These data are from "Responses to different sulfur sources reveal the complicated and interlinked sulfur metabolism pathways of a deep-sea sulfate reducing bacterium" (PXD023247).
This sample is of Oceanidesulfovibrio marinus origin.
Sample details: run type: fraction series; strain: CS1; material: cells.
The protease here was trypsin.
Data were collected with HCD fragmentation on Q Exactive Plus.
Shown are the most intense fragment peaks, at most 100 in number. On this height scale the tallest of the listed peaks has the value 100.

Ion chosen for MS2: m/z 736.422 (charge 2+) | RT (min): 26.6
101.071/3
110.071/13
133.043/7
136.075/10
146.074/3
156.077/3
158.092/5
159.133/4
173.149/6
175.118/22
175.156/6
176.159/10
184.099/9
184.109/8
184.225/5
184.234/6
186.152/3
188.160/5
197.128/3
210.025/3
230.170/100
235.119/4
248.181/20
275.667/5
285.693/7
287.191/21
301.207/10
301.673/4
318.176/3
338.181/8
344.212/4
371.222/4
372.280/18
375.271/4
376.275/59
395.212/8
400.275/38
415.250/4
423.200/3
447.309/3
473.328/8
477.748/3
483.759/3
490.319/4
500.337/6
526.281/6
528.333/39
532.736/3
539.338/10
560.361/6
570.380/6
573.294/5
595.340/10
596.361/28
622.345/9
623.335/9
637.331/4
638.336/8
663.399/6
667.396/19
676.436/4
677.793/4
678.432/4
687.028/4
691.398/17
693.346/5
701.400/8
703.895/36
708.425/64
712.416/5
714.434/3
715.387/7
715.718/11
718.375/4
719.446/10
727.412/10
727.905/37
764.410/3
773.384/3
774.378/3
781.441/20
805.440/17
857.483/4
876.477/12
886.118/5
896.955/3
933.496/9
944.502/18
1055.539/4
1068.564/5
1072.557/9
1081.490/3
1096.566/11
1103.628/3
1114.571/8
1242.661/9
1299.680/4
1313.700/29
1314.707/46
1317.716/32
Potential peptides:
1. (+229.16)-GLQYNAGYK(+229.16) (prob. 0.99)
Modified residues: a TMT 6/10/11-plex tag on the N-terminus and a TMT 6/10/11-plex tag on K9; Elemental formula: C62[13C]8H108N14[15N]2O18; Intensity explained: 46%; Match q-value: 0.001; Precursor neutral mass: 1470.829 Da
Peak assignments: tag ion at 230.170 | y1 at 376.275 | b3 at 528.333 | b2 at 400.275 | precursor-NH3++ at 727.905 | y3 at 596.361 | b1 at 287.191 | y5 at 781.441 | y4 at 667.396 | y6 at 944.502 | a2 at 372.280 | b4 at 691.398 | b5 at 805.440 | b6 at 876.477 | b8 at 1096.566 | Imm-Y at 136.075 | y2 at 539.338 | precursor-H2O++ at 727.412 | b7 at 933.496 | y7 at 1072.557 | a4 at 663.399 | a3 at 500.337 | a8 at 1068.564 | y7-NH3 at 1055.539 | y5-NH3 at 764.410 | Imm-Q at 101.071